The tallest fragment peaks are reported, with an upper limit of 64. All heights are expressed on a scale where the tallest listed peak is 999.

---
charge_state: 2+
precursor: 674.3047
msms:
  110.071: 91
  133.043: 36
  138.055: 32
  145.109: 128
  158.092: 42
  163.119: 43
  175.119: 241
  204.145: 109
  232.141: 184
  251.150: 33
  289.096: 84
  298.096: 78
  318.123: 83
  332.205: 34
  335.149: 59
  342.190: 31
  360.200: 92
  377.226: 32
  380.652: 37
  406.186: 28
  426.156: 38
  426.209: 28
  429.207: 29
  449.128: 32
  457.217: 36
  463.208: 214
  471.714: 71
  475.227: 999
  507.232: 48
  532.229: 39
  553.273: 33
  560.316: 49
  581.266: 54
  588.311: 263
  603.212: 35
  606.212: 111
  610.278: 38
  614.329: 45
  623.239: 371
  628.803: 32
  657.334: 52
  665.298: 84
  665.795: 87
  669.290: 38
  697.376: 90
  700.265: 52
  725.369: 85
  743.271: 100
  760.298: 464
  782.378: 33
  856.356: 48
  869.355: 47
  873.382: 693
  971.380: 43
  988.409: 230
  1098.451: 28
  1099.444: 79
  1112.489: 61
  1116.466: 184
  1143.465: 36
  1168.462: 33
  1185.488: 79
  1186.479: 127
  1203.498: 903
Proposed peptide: (+144.10)-SQDLHC(+57.02)GAC(+57.02)R
Match probability: 0.99
Lower-ranked matches: none in contention
Modified residues: an iTRAQ 4-plex tag on the N-terminus, carbamidomethylation on C6 and carbamidomethylation on C9
Molecular formula: C49[13C]3H86N19[15N]O18S2
Calculated monoisotopic mass: 1346.5941 Da
Error: +0.5 ppm
Explained intensity: 75%
Protein match: Protein canopy homolog 2 (Cnpy2, Q9QXT0)
Protein's organism: Mus musculus
Measured neutral mass: 1346.595 Da
Interpreted peaks: 175.119 y(1)+ +R; 335.149 y(2)+ +C(+57.02); 406.186 y(3)+ +A; 463.208 y(4)+ +G; 623.239 y(5)+ +C(+57.02); 760.298 y(6)+ +H; 380.652 y(6)++; 873.382 y(7)+ +L; 988.409 y(8)+ +D; 1116.466 y(9)+ +Q; 232.141 b(1)+ +(+144.10)-S; 360.200 b(2)+ +Q; 475.227 b(3)+ +D; 588.311 b(4)+ +L; 725.369 b(5)+ +H; 471.714 b(7)++ +C(+57.02)G; 507.232 b(8)++ +A; 158.092 y(1)-NH3+; 318.123 y(2)-NH3+; 606.212 y(5)-NH3+; 743.271 y(6)-NH3+; 856.356 y(7)-NH3+; 971.380 y(8)-NH3+; 1098.451 y(9)-H2O+; 1099.444 y(9)-NH3+; 342.190 b(2)-H2O+; 457.217 b(3)-H2O+; 204.145 a(1)+; 332.205 a(2)+; 560.316 a(4)+; 697.376 a(5)+; 665.298 precursor-H2O++; 665.795 precursor-NH3++; 251.150 LH internal; 289.096 C(+57.02)GA internal; 298.096 HC(+57.02) internal; 426.156 HC(+57.02)GA internal; 449.128 C(+57.02)GAC(+57.02) internal; 110.071 Imm-H; 133.043 Imm-C(cam); 145.109 cleaved tag

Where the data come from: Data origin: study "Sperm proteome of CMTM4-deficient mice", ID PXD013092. The sample comes from Mus musculus. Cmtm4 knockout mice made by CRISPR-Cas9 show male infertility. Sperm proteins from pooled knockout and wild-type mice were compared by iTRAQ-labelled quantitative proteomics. The sample: material: sperm; itraq mix: Cmtm4 knockout and wild type. Cleavage enzyme: trypsin. The instrument was Q Exactive.